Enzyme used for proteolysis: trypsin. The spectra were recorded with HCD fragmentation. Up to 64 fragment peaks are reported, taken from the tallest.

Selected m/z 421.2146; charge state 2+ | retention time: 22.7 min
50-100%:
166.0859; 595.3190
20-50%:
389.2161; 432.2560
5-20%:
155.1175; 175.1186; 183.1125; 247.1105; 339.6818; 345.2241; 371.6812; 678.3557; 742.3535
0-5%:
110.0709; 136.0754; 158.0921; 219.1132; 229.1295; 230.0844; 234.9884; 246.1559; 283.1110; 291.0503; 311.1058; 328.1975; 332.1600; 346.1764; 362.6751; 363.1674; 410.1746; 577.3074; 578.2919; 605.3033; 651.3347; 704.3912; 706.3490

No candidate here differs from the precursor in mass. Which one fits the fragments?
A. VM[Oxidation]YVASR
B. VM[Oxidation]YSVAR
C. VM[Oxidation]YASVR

Choose B, VM[Oxidation]YSVAR. How many b and y ions does each candidate match? 7 for A, 9 for B and 7 for C.

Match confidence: confident, 99%
Annotation:
136.0754  imm(Y)
158.0921  y1-NH3
175.1186  y1
183.1125  b2-CH4SO
219.1132  a2
229.1295  y2-NH3
246.1559  y2
247.1105  b2
283.1110  internal-M[Oxidation]Y-CO
311.1058  internal-M[Oxidation]Y
328.1975  y3-NH3
339.6818  y6-CH4SO++
345.2241  y3
346.1764  b3-CH4SO
362.6751  y6-H2O++
363.1674  y6-NH3++
371.6812  y6++
389.2161  precursor-CH4SO++
410.1746  b3
432.2560  y4
577.3074  y5-H2O
578.2919  y5-NH3
595.3190  y5
678.3557  y6-CH4SO
742.3535  y6